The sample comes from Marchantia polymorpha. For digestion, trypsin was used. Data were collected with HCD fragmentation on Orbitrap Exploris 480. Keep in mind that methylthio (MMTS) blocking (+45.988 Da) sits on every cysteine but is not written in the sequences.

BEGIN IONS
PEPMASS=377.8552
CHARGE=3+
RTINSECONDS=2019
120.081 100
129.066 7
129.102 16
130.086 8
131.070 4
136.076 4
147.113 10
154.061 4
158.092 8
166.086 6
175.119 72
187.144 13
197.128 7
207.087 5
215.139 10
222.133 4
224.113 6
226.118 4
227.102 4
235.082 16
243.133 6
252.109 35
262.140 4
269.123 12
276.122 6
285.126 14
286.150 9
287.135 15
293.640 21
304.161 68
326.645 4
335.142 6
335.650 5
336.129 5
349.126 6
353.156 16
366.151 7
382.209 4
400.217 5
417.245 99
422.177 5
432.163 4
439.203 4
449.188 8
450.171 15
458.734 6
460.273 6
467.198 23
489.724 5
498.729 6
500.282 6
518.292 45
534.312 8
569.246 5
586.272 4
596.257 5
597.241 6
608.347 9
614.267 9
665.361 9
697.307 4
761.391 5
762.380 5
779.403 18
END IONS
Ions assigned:
- y1 +R, 175.119
- y2 +E, 304.161
- y3 +I, 417.245
- y4 +T, 518.292
- y5 +F, 665.361
- y6 +N, 779.403
- y7++ +H, 458.734
- b3 +TNH, 353.156
- b4 +N, 467.198
- b5 +F, 614.267
- y1-NH3, 158.092
- y2-H2O, 286.150
- y2-NH3, 287.135
- y3-NH3, 400.217
- y4-H2O, 500.282
- y6-H2O, 761.391
- y6-NH3, 762.380
- b3-H2O, 335.142
- b3-NH3, 336.129
- b4-H2O, 449.188
- b4-NH3, 450.171
- b5-H2O, 596.257
- b5-NH3, 597.241
- b6-H2O, 697.307
- a4, 439.203
- a5, 586.272
- TI-CO internal, 187.144
- TI-H2O internal, 197.128
- TI internal, 215.139
- NH-CO internal, 224.113
- IE internal, 243.133
- NH internal, 252.109
- NHN internal, 366.151
- F immonium, 120.081
Peptide call: TNHNFTIER (0.99)
PTMs: none
Precursor error: -2.7 ppm
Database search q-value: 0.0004
Termini: one end was not made by the enzyme
Residues the ladder does not order: T1-N2